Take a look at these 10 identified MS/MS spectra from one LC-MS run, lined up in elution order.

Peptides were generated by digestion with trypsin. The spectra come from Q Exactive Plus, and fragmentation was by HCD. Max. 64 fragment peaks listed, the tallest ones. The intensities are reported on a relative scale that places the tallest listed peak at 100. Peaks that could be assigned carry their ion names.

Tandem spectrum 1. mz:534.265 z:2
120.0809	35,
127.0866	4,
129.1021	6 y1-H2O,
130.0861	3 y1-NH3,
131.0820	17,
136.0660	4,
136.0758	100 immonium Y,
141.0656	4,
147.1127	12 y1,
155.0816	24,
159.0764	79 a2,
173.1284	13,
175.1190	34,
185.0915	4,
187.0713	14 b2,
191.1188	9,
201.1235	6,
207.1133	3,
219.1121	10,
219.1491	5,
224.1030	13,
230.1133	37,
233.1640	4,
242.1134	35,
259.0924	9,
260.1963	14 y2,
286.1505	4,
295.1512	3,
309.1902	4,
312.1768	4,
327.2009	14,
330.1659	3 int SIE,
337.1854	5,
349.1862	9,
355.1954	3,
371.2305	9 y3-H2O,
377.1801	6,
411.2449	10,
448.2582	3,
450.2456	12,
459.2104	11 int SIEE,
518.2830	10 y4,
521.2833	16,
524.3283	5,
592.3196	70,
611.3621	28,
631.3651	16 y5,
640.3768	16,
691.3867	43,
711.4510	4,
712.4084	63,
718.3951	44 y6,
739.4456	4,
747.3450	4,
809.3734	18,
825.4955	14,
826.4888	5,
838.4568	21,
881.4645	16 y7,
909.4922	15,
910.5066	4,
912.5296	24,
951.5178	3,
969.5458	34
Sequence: DAYSIEELK
Match confidence: firm
Chemical formula: C47H74N10O18
Observed mass: 1066.515 Da
Order taken from the database: D1-A2

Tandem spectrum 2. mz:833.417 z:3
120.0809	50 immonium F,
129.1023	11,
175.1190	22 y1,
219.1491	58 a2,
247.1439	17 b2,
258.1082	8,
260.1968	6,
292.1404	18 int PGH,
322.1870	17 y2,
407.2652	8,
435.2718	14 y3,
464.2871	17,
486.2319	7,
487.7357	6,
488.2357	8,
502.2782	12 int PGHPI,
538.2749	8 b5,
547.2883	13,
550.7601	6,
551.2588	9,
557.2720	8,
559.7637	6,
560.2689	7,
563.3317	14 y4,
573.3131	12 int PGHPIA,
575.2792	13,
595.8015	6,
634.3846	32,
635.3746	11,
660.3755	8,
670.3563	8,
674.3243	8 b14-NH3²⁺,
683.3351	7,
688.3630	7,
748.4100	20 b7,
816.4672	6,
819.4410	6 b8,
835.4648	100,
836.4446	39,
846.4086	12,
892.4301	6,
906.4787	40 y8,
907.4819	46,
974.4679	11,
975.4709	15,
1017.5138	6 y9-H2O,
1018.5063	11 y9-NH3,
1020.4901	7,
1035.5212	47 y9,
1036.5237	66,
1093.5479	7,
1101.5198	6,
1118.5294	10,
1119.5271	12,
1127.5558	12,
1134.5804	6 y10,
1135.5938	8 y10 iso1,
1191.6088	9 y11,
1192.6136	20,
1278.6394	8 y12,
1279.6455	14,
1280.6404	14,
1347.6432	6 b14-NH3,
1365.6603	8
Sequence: FVPGHPIAGSEQSGVEASNAQLFR
Match confidence: firm
Chemical formula: C110H168N32O35
Observed mass: 2497.229 Da
Order taken from the database: F1-V2, P3-H5, P6-I7, G9-Q12, A17-A20

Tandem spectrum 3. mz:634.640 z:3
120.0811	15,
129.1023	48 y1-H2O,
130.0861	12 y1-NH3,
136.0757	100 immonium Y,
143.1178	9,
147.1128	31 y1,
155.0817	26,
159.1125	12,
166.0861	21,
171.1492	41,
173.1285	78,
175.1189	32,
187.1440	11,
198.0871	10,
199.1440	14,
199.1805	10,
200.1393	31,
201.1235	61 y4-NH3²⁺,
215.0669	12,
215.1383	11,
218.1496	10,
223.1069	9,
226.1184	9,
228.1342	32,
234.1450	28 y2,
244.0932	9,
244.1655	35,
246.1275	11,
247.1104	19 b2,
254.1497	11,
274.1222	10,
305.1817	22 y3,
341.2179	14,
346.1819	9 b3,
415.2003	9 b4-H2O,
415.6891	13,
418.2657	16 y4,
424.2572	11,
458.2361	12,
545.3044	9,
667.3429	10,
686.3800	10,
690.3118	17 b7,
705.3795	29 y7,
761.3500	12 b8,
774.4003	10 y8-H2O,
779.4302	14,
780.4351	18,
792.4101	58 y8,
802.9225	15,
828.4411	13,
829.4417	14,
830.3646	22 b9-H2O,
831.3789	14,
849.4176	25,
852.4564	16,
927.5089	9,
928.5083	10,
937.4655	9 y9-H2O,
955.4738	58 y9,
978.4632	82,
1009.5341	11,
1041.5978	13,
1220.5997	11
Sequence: VM[Oxidation]VSEAGASVYSASELASK
Match confidence: firm
Chemical formula: C80H132N20O31S
Observed mass: 1900.898 Da
Order taken from the database: V1-M2, S4-G7, S9-V10, A13-E15

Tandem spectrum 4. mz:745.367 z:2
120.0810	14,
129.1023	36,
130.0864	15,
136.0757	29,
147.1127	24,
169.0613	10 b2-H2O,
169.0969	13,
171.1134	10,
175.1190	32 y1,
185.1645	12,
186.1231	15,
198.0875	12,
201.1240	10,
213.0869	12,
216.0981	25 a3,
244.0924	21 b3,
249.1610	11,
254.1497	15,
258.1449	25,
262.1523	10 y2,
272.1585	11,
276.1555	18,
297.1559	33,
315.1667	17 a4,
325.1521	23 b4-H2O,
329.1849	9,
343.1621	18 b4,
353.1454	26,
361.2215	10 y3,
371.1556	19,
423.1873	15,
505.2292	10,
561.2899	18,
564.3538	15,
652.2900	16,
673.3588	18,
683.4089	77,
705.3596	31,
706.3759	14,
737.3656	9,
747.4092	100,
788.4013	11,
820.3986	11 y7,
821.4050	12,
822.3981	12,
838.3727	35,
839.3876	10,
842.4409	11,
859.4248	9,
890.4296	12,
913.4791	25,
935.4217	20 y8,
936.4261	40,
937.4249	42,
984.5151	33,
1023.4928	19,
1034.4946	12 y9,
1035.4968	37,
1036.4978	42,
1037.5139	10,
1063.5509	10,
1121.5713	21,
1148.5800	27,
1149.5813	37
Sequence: EGGVLVDDC[Carbamidomethyl]AIVSR
Match confidence: firm
Chemical formula: C61H104N18O23S
Observed mass: 1488.719 Da
Order taken from the database: E1-G3, D8-I11

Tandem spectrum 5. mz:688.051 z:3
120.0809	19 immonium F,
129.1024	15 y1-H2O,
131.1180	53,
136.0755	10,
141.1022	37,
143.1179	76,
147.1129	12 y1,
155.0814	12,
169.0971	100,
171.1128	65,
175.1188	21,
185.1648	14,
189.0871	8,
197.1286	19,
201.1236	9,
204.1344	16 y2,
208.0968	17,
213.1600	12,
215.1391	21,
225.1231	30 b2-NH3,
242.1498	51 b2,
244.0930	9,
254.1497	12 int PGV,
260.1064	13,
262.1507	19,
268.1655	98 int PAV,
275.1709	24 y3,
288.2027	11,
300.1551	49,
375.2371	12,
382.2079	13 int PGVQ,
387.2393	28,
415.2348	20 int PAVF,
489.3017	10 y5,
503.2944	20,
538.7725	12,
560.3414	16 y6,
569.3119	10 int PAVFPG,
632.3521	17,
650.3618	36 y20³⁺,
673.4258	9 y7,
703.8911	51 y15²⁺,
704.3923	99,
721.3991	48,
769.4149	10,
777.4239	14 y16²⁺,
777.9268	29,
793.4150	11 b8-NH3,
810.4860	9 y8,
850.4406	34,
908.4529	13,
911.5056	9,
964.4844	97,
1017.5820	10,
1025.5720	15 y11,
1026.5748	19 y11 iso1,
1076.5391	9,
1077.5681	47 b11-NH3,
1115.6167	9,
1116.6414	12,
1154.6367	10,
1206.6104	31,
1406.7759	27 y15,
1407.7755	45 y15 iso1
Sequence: LQPAVFPGVQGSAHLATIAGK
Match confidence: firm
Chemical formula: C94H152N26O26
Observed mass: 2061.131 Da
Order taken from the database: P3-V5, P7-Q10, G11-A13, T17-I18

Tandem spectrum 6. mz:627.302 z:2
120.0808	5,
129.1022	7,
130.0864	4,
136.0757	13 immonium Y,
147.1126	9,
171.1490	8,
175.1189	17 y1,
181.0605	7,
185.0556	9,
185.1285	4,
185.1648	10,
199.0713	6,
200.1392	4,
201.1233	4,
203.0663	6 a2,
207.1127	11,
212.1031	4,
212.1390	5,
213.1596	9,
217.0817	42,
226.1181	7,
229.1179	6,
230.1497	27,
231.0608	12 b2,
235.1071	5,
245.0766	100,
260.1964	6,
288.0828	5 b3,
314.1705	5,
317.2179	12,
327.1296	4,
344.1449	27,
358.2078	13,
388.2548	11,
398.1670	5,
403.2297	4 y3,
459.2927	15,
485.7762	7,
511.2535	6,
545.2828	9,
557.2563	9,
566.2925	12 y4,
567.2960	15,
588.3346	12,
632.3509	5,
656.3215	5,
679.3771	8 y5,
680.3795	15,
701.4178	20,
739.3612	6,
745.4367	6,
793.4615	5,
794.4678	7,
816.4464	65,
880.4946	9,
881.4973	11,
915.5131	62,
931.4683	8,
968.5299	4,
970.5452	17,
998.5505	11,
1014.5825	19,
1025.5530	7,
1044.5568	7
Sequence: DDGSSLIYIDR
Match confidence: good
Chemical formula: C53H84N14O21
Observed mass: 1252.589 Da
Order taken from the database: S4-L6, I9-D10

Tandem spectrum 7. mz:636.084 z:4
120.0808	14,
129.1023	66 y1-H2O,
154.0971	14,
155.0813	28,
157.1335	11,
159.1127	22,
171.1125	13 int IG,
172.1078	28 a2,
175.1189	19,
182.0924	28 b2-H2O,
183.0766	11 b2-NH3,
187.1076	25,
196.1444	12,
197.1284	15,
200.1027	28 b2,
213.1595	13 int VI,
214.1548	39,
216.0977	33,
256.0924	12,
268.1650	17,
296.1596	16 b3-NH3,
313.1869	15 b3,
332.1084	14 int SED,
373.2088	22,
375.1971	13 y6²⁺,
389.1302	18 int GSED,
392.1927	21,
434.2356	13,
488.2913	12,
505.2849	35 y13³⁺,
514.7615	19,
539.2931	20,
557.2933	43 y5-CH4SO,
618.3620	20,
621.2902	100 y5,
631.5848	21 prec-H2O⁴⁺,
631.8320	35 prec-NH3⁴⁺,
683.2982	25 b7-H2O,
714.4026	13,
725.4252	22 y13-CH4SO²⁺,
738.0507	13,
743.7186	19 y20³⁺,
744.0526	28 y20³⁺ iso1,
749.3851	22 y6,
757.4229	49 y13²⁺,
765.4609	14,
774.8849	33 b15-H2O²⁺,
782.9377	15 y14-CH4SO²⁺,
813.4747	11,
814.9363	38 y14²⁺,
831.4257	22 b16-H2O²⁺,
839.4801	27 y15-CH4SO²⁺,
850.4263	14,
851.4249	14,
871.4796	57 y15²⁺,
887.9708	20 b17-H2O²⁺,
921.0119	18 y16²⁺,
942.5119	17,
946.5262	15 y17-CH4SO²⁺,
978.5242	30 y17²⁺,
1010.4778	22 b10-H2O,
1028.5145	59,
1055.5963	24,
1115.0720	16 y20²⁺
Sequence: QAIGSEDVIDVRPADLLKPEM[Oxidation]TK
Match confidence: good
Chemical formula: C109H185N29O38S
Observed mass: 2540.307 Da
Order taken from the database: Q1-A2, G4-E6, V11-L17, P19-K23

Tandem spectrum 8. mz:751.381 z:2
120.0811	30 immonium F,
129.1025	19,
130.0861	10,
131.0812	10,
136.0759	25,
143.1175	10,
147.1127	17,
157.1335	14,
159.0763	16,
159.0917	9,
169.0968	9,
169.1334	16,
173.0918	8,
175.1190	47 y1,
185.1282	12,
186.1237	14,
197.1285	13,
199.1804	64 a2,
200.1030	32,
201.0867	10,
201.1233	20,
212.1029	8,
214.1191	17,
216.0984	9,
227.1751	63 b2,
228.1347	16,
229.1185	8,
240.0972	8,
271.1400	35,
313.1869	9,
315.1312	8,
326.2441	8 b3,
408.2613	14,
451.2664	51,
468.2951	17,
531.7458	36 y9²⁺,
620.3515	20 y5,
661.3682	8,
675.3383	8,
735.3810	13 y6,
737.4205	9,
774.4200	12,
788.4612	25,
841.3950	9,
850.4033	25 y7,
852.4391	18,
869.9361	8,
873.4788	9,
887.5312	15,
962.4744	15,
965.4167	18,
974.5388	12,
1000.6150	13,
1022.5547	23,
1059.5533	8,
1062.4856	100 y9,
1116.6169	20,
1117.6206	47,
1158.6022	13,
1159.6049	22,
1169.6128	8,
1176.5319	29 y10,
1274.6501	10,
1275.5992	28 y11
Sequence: LIVNPDDDNAFLR
Match confidence: firm
Chemical formula: C66H104N18O22
Observed mass: 1500.747 Da
Order taken from the database: P5-D6, N9-L12

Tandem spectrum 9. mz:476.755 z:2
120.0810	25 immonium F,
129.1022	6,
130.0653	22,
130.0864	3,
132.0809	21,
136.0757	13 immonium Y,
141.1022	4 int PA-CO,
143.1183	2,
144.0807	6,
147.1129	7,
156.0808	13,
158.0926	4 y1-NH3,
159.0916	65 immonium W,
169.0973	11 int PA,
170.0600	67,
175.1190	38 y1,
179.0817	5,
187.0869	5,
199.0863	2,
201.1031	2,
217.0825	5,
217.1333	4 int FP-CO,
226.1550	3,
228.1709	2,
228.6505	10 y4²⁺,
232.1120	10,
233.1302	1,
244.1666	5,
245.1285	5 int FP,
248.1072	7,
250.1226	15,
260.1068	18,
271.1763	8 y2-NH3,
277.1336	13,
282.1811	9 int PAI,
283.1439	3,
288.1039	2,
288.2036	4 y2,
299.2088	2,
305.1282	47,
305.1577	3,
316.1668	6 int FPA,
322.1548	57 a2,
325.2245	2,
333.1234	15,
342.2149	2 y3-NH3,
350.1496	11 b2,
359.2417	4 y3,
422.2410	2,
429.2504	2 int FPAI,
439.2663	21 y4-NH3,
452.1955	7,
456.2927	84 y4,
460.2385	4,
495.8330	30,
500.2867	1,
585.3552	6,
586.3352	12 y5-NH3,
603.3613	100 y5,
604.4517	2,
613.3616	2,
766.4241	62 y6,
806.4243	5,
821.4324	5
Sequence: WYFPAIR
Match confidence: firm
Chemical formula: C49H65N11O9
Observed mass: 951.495 Da
Order taken from the database: none

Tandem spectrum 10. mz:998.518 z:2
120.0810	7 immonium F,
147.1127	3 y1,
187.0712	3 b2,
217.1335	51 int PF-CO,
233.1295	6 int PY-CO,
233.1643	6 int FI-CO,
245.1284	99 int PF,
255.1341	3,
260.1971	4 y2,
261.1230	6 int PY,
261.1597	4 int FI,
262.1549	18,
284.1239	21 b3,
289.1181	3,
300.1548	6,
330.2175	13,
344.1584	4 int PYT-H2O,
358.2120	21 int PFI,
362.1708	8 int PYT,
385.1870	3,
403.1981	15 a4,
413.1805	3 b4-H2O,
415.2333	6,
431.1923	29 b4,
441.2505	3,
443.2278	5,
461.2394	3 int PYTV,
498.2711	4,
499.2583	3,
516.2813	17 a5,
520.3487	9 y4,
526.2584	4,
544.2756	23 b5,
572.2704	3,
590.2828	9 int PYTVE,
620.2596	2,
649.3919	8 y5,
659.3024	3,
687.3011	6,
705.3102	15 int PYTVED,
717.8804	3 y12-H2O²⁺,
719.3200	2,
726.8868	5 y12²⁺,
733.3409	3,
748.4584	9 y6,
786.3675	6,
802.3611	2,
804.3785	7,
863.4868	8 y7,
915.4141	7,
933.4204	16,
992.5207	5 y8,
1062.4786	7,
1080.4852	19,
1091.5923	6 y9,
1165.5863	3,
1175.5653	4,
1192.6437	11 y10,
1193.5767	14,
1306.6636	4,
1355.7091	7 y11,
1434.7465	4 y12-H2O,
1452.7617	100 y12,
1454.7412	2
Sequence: GEPFIPYTVEDVEFIIK
Match confidence: firm
Chemical formula: C96H142N18O28
Observed mass: 1995.021 Da
Order taken from the database: G1-E2, F14-I15